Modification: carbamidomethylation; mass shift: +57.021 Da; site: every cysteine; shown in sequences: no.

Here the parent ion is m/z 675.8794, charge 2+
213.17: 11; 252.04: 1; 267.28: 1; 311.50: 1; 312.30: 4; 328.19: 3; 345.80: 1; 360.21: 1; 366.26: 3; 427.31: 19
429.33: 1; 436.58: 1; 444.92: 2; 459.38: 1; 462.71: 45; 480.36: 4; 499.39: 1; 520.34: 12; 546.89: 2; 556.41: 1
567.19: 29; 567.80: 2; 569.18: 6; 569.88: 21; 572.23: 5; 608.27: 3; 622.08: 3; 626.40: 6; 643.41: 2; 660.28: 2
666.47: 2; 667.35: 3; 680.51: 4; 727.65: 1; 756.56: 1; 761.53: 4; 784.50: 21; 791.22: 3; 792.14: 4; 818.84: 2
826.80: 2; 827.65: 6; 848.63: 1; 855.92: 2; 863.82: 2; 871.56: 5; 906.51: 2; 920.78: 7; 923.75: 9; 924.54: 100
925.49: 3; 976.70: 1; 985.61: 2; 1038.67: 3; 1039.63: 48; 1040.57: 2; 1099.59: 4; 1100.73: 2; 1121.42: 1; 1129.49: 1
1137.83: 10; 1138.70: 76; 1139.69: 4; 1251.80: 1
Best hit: VIVDPFISNNPK[Label:13C(6)15N(2)] (99%)
Molecular formula: C56[13C]6H99N13[15N]2O18
Share of listed intensity explained: 81%
Source protein: UPF0173 metal-dependent hydrolase NWMN_1601 (NWMN_1601, A6QHP1)
Protein positions: 20-31
Taxon: Staphylococcus aureus
Measured neutral mass: 1349.744 Da
Identified fragments: 213.17 -> b2 | 312.30 -> b3 | 366.26 -> y3 | 427.31 -> b4 | 462.71 -> y8++ | 480.36 -> y4 | 520.34 -> y9++ | 567.19 -> y5 | 569.88 -> y10++ | 626.40 -> y11++ | 643.41 -> a6 | 680.51 -> y6 | 784.50 -> b7 | 827.65 -> y7 | 871.56 -> b8 | 906.51 -> y8-H2O | 924.54 -> y8 | 925.49 -> y8 isotope | 985.61 -> b9 | 1039.63 -> y9 | 1040.57 -> y9 isotope | 1099.59 -> b10 | 1100.73 -> b10 isotope | 1138.70 -> y10 | 1139.69 -> y10 isotope

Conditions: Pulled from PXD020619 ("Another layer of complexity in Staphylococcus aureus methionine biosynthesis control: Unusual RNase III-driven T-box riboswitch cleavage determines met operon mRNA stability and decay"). Source species: Staphylococcus aureus subsp. aureus str. Newman. The sample was digested using trypsin. Low-resolution MS/MS; allow 0.5 m/z on fragment masses.